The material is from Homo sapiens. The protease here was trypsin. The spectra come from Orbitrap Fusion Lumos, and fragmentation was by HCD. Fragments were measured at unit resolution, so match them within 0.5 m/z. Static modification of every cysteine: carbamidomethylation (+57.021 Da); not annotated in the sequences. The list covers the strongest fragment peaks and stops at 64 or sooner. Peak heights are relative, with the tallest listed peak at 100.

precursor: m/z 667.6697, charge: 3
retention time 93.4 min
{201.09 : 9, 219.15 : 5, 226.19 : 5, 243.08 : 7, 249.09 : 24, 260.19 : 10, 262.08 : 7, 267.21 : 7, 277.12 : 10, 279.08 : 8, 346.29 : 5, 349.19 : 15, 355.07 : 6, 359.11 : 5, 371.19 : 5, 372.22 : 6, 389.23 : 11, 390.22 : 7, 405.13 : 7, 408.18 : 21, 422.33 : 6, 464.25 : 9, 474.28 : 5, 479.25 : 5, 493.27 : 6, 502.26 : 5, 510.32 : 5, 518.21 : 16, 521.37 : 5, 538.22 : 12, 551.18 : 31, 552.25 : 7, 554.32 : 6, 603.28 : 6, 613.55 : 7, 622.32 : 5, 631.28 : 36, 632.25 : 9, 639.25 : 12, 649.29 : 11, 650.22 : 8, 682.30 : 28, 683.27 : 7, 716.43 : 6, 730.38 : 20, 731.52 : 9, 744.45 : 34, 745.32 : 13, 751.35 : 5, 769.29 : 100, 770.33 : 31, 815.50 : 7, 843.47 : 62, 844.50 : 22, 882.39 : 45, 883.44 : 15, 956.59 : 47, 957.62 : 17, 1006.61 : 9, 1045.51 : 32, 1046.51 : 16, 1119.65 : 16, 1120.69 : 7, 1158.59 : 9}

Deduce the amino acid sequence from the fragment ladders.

Precursor m/z 667.6697, charge 3+, neutral mass 1999.987 Da.

y series, C-terminal residue first, counted from water plus a proton (19.018):
y2 262.08: +243.06 = a gap consistent with D + K/Q, or E + N, or G + W, or R + S
y3 349.19: +87.11 = S
y4 464.25: +115.06 = D
y5 551.18: +86.93 = S
y6 682.30: +131.12 = M
y7 769.29: +86.99 = S
y8 882.39: +113.10 = L/I
y9 1045.51: +163.12 = Y
y10 1158.59: +113.08 = L/I
The last y ion falls 842.40 short of MH+, which corresponds to a gap (residues unknown)

Series: b; read from: N-terminus; start: a proton (1.007):
b? 502.26: +501.25 = a gap (residues unknown)
b? 631.28: +129.02 = E
b? 744.45: +113.17 = L/I
b? 843.47: +99.02 = V
b? 956.59: +113.12 = L/I
b? 1119.65: +163.06 = Y

From these steps alone: (501.25 Da)ELVLYLSMSDS(243.06 Da). Leu and Ile weigh the same, so both are written L.

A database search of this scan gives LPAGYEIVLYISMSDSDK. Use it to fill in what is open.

501.25 = LPAGY (calculated 501.259)
243.06 = DK (calculated 243.122)
The peptide's calculated mass is 1999.981 Da.

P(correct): 0.99
Marked peaks:
m/z 262.08: y2
m/z 349.19: y3
m/z 464.25: y4
m/z 474.28: a5
m/z 502.26: b5
m/z 551.18: y5
m/z 552.25: y5 M+1
m/z 631.28: b6
m/z 632.25: b6 M+1
m/z 682.30: y6
m/z 683.27: y6 M+1
m/z 716.43: a7
m/z 744.45: b7
m/z 745.32: b7 M+1
m/z 751.35: y7-H2O
m/z 769.29: y7
m/z 770.33: y7 M+1
m/z 815.50: a8
m/z 843.47: b8
m/z 844.50: b8 M+1
m/z 882.39: y8
m/z 883.44: y8 M+1
m/z 956.59: b9
m/z 957.62: b9 M+1
m/z 1045.51: y9
m/z 1046.51: y9 M+1
m/z 1119.65: b10
m/z 1120.69: b10 M+1
m/z 1158.59: y10